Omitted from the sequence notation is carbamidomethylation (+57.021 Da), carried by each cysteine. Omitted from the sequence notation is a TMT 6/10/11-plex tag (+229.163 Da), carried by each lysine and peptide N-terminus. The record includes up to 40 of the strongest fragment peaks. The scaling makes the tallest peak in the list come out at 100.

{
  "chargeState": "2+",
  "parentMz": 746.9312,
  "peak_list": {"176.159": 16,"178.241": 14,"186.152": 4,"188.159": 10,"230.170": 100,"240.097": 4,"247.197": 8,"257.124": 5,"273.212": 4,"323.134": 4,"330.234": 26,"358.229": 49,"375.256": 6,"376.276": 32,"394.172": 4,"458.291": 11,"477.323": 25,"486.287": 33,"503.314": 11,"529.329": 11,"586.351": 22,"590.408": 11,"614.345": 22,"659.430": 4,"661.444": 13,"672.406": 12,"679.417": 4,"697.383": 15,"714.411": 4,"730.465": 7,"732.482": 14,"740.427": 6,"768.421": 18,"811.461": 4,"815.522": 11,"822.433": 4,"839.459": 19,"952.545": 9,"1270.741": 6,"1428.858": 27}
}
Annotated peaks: y1 = 376.276, y2 = 477.323, y3 = 590.408, y4 = 661.444, y5 = 732.482, b1 = 358.229, b2 = 486.287, b3 = 614.345, y6-CH4SO = 815.522, b4-CH4SO = 697.383, b5-CH4SO = 768.421, b6-CH4SO = 839.459, b7-CH4SO = 952.545, a1 = 330.234, a2 = 458.291, a3 = 586.351, int. QQ = 257.124, intact tag = 230.170
Match: QQQM[Oxidation]AALTK [very strong, 99%]
Mods: oxidation on M4
Molecular formula: C58[13C]8H115N15[15N]2O19S
Monoisotopic mass: 1491.8485 Da
Precursor mass error: -0.4 ppm
Share of listed intensity explained: 72%
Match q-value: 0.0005

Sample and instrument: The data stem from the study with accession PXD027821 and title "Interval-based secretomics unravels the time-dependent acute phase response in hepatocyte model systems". Organism of origin: Homo sapiens. The study measures time-resolved protein secretion of the hepatocyte cell lines HepG2 and HepaRG after acute-phase stimulation with IL1b or IL6, using short serum-free collection windows over several days. It also tests ADAM and matrix metalloprotease inhibitors, such as TAPI-0, for their effect on cell surface shedding. Samples were multiplexed with TMT labels. Recorded for this sample: material: secretome (cell culture supernatant). The proteins underwent trypsin digestion. Mass spectrometer used: Q Exactive.